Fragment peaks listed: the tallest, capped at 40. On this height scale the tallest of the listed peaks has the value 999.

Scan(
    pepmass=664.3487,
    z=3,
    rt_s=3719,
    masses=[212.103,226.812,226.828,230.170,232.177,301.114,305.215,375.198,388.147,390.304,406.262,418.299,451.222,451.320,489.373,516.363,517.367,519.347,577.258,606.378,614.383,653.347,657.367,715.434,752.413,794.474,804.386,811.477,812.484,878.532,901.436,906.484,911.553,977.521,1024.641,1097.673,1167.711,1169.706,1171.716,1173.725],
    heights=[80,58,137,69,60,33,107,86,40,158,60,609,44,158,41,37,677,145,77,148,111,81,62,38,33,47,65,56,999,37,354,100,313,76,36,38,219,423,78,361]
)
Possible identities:
* (tmtpro)-TISGQDALPNISDAER (confidence 99%)
PTMs: a TMTpro tag on the N-terminus | Molecular formula: C77[13C]7H140N22[15N]2O31 | Mass error: -2.5 ppm | Intensity explained: 20% | Bonds covered: 9 of 15 | Observed mass: 1990.024 Da
Annotation: y3 375.198, y5 577.258, y7 804.386, y8 901.436, y8²⁺ 451.222, b1 406.262, b2 519.347, b3 606.378, b6 906.484, b7 977.521, intact tag 305.215

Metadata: Proteins were cut into peptides with trypsin. MS/MS acquired on Orbitrap Fusion Lumos.